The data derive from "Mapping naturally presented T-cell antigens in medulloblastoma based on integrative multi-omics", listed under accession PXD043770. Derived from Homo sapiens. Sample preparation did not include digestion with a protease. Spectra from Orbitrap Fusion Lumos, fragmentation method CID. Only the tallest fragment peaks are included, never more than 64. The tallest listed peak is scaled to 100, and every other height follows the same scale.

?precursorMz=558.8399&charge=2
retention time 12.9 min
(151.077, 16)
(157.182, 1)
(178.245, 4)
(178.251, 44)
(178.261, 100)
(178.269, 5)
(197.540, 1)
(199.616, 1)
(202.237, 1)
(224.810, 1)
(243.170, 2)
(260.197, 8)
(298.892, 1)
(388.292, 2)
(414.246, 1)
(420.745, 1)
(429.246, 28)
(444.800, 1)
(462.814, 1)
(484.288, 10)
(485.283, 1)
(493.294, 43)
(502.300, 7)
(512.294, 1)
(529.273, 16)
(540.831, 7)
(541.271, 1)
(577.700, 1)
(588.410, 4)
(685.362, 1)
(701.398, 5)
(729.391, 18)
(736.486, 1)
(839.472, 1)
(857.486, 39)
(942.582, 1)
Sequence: REKDTVKKL (0.99)
Mods: none; Chemical formula: C48H89N15O15; Theoretical neutral mass: 1115.6663 Da; Matched intensity: 47%; Bonds covered: 5 of 8; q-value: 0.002; Protein's organism: Homo sapiens; Order not fixed by the main ion series: R1-K3, T5-V6
Labelled peaks: y2-NH3 = 243.170, y2 = 260.197, y3 = 388.292, b3 = 414.246, b7^2+ = 429.246, b8-H2O^2+ = 484.288, b8^2+ = 493.294, b4 = 529.273, y5 = 588.410, a6 = 701.398, b6 = 729.391, b7-H2O = 839.472, b7 = 857.486